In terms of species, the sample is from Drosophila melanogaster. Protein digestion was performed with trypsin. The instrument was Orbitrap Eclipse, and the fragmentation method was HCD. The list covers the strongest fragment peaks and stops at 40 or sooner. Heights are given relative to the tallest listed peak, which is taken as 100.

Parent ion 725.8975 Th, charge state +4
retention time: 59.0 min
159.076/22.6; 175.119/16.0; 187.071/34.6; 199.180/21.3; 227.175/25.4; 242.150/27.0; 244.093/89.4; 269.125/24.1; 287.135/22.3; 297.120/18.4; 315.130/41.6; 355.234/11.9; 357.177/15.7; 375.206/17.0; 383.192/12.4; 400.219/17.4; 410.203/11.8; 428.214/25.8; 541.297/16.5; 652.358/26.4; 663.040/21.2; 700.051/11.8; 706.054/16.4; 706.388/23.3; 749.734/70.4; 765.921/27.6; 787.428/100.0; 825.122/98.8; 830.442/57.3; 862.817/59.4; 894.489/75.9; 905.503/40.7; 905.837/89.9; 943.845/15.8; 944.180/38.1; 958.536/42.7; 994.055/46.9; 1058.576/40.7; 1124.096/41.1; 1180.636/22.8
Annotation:
| m/z | ion |
|---|---|
| 787.43 | y20+++ |
| 825.12 | y21+++ |
| 905.84 | y24+++ isotope |
| 244.09 | b3 |
| 894.49 | y15++ |
| 749.73 | y19+++ |
| 862.82 | y22+++ |
| 830.44 | y14++ |
| 994.06 | y17++ |
| 958.54 | y16++ |
| 315.13 | b4 |
| 1124.10 | y19++ |
| 1058.58 | y18++ |
| 905.50 | y24+++ |
| 944.18 | y25+++ isotope |
| 187.07 | b2 |
| 765.92 | y13++ |
| 242.15 | internal-LQ |
| 652.36 | y11++ |
| 428.21 | b5 |
| 227.18 | internal-LL |
| 706.39 | y18+++ isotope |
| 1180.64 | y20++ |
| 159.08 | a2 |
| 287.14 | y2-NH3 |
| 199.18 | internal-LL-CO |
| 663.04 | y17+++ |
| 297.12 | b4-H2O |
| 400.22 | a5 |
| 375.21 | y6++ |
| 541.30 | b6 |
| 706.05 | y18+++ |
| 175.12 | y1 |
| 943.85 | y25+++ |
| 357.18 | internal-ENI |
| 355.23 | internal-LQL |
| 410.20 | b5-H2O |
Call: ADGALLLMEAKKENIALQLEAAFRER, probability 0.99
Modifications: none
Calculated mass: 2899.5590 Da
Precursor mass error: +0.7 ppm
Matched intensity: 97%
Bond coverage: 16 of 25
Protein match: ATP synthase subunit b, mitochondrial (ATPsynB, Q94516)
Protein positions: 150-175